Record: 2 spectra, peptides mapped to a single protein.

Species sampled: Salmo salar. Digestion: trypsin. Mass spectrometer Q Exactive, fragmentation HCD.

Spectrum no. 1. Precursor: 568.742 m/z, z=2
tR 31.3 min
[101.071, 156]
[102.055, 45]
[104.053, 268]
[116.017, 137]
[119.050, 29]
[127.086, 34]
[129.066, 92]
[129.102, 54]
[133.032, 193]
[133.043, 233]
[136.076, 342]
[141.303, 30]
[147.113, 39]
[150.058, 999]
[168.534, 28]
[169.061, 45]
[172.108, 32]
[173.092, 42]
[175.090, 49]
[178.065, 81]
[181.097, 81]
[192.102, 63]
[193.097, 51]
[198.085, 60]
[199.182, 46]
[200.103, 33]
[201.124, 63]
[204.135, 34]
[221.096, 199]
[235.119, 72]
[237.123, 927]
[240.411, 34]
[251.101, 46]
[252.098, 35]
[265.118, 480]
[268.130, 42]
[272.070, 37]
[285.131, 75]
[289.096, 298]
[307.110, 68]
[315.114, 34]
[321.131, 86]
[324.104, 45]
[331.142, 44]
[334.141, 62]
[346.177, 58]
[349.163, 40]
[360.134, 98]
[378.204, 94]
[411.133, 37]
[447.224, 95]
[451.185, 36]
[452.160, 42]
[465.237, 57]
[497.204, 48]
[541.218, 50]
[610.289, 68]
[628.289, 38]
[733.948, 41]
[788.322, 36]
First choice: TYLSYC(+57.02)QAM
Probability: 99%
Fragment annotation:
[101.071, 156] = Q immonium
[102.055, 45] = ?
[104.053, 268] = M immonium
[116.017, 137] = ?
[119.050, 29] = ?
[127.086, 34] = ?
[129.066, 92] = ?
[129.102, 54] = ?
[133.032, 193] = ?
[133.043, 233] = C(cam) immonium
[136.076, 342] = Y immonium
[141.303, 30] = ?
[147.113, 39] = ?
[150.058, 999] = y1
[168.534, 28] = ?
[169.061, 45] = ?
[172.108, 32] = internal QA-28
[173.092, 42] = ?
[175.090, 49] = ?
[178.065, 81] = ?
[181.097, 81] = ?
[192.102, 63] = ?
[193.097, 51] = ?
[198.085, 60] = ?
[199.182, 46] = ?
[200.103, 33] = internal QA
[201.124, 63] = internal LS
[204.135, 34] = ?
[221.096, 199] = y2
[235.119, 72] = ?
[237.123, 927] = a2
[240.411, 34] = ?
[251.101, 46] = internal SY
[252.098, 35] = ?
[265.118, 480] = b2
[268.130, 42] = ?
[272.070, 37] = ?
[285.131, 75] = ?
[289.096, 298] = internal C(+57.02)Q
[307.110, 68] = ?
[315.114, 34] = ?
[321.131, 86] = ?
[324.104, 45] = internal YC(+57.02)
[331.142, 44] = y3-18
[334.141, 62] = ?
[346.177, 58] = ?
[349.163, 40] = ?
[360.134, 98] = internal C(+57.02)QA
[378.204, 94] = b3
[411.133, 37] = internal SYC(+57.02)
[447.224, 95] = b4-18
[451.185, 36] = ?
[452.160, 42] = internal YC(+57.02)Q
[465.237, 57] = b4
[497.204, 48] = ?
[541.218, 50] = ?
[610.289, 68] = b5-18
[628.289, 38] = b5
[733.948, 41] = ?
[788.322, 36] = b6

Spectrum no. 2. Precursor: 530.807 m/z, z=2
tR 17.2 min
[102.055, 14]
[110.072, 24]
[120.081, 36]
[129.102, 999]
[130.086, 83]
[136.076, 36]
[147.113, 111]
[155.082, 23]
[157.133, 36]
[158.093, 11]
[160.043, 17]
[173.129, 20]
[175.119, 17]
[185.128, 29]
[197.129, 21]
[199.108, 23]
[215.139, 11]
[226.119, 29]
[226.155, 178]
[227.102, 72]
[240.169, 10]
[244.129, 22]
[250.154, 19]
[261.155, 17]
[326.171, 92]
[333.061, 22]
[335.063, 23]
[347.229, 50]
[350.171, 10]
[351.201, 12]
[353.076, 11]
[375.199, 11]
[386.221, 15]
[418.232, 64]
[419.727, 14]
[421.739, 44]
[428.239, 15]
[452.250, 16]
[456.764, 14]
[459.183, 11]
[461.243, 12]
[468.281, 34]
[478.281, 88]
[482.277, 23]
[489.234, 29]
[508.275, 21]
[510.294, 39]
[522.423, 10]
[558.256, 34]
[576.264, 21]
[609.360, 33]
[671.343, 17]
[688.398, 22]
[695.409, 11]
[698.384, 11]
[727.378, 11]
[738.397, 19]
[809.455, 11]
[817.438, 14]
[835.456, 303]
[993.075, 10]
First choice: PKPEVYSIK
Probability: 99%
Fragment annotation:
[102.055, 14] = E immonium
[110.072, 24] = ?
[120.081, 36] = ?
[129.102, 999] = y1-18
[130.086, 83] = y1-17
[136.076, 36] = Y immonium
[147.113, 111] = y1
[155.082, 23] = ?
[157.133, 36] = ?
[158.093, 11] = ?
[160.043, 17] = ?
[173.129, 20] = ?
[175.119, 17] = ?
[185.128, 29] = ?
[197.129, 21] = ?
[199.108, 23] = ?
[215.139, 11] = ?
[226.119, 29] = ?
[226.155, 178] = b2
[227.102, 72] = ?
[240.169, 10] = ?
[244.129, 22] = ?
[250.154, 19] = ?
[261.155, 17] = ?
[326.171, 92] = internal PEV
[333.061, 22] = ?
[335.063, 23] = ?
[347.229, 50] = y3
[350.171, 10] = internal VYS
[351.201, 12] = ?
[353.076, 11] = ?
[375.199, 11] = ?
[386.221, 15] = ?
[418.232, 64] = y7(2+)
[419.727, 14] = ?
[421.739, 44] = ?
[428.239, 15] = ?
[452.250, 16] = b4
[456.764, 14] = ?
[459.183, 11] = ?
[461.243, 12] = ?
[468.281, 34] = ?
[478.281, 88] = ?
[482.277, 23] = y8(2+)
[489.234, 29] = internal PEVY
[508.275, 21] = ?
[510.294, 39] = y4
[522.423, 10] = ?
[558.256, 34] = ?
[576.264, 21] = internal PEVYS
[609.360, 33] = y5
[671.343, 17] = ?
[688.398, 22] = ?
[695.409, 11] = ?
[698.384, 11] = ?
[727.378, 11] = ?
[738.397, 19] = y6
[809.455, 11] = ?
[817.438, 14] = y7-18
[835.456, 303] = y7
[993.075, 10] = ?

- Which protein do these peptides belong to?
  LOW QUALITY PROTEIN: complement factor I (cfi, A0ABM3EF61).

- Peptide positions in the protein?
  TYLSYCQAM (159-167), PKPEVYSIK (489-497).

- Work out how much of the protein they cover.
  In residues: 18 of 687, or 3%.